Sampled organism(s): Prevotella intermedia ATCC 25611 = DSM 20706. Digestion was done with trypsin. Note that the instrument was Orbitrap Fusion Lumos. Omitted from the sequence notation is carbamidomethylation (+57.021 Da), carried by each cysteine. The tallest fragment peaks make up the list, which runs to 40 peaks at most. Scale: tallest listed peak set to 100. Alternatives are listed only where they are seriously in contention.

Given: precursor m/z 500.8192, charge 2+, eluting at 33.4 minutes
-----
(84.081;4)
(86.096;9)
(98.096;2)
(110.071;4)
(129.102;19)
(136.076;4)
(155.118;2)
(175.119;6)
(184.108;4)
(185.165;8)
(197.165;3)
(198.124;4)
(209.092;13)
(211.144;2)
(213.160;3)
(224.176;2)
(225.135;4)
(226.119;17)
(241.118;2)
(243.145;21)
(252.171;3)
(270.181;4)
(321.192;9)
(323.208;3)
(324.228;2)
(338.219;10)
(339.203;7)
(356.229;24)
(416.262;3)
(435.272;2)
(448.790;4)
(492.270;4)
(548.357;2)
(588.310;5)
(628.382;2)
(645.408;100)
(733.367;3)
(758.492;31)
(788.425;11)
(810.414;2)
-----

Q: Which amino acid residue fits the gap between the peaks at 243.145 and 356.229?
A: Taking the difference yields 113.084, in agreement with leucine or isoleucine (L/I), residue mass 113.084.

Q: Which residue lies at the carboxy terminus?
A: It is arginine (R).

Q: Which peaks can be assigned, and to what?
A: y1 (175.12) | y3 (435.27) | y4 (548.36) | y5 (645.41) | y5 2+ (323.21) | y6 (758.49) | b2 (243.15) | b3 (356.23) | y5-NH3 (628.38) | b2-H2O (225.14) | b2-NH3 (226.12) | b3-H2O (338.22) | b3-NH3 (339.20) | int LP (211.14) | int LPL (324.23) | imm. K-NH3 (84.08) | imm. L/I (86.10)

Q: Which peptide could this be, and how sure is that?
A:
1. NKLPLLFR [secure, 99%]

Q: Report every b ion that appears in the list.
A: b2 and b3.